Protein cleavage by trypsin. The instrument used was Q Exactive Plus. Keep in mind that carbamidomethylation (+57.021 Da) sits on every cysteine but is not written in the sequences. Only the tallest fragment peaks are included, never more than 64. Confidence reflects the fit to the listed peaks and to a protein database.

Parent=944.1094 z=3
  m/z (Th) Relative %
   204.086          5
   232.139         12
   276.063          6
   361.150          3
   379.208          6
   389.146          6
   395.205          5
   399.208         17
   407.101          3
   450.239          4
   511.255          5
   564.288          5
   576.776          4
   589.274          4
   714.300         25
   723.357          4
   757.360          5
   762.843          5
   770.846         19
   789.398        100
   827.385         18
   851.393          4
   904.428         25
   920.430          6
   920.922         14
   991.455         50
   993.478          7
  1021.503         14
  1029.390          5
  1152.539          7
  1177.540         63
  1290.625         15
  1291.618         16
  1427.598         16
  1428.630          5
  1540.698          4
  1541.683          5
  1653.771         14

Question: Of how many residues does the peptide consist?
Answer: Residue count: 24.

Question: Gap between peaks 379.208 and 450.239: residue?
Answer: The separation is 71.031, consistent with alanine (A) at residue mass 71.037.

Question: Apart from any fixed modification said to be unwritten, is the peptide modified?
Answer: Nope.

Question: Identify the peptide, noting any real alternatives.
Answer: NRQPPEEGLMCDLLWSDPQNAFGR
Estimated probability: 0.99
Other possibilities: n/a

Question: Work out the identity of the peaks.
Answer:
232.139 y_2
379.208 y_3
450.239 y_4
564.288 y_5
789.398 y_7
395.205 y_7^2+
904.428 y_8
991.455 y_9
1177.540 y_10
589.274 y_10^2+
1290.625 y_11
399.208 b_3
851.393 b_7
1021.503 b_9
511.255 b_9^2+
1152.539 b_10
576.776 b_10^2+
1427.598 b_12
714.300 b_12^2+
1540.698 b_13
770.846 b_13^2+
1653.771 b_14
827.385 b_14^2+
920.430 b_15^2+
276.063 internal CD
389.146 internal CDL
407.101 internal MCD
1291.618 y_11 isotope

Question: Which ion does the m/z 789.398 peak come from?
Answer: The ion at m/z 789.398 is y_7, corresponding to the last 7 residues (PQNAFGR), charge 1+.

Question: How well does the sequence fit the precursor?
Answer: The m/z should be 944.1060 in theory, so the error is +3.6 ppm.

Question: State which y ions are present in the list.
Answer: y2, y3, y4, y5, y7, y8, y9, y10 and y11.

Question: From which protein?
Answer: Serine/threonine-protein phosphatase 5 (NEZAVI_LOCUS6633, A0A9P0H702), residues 359 to 382.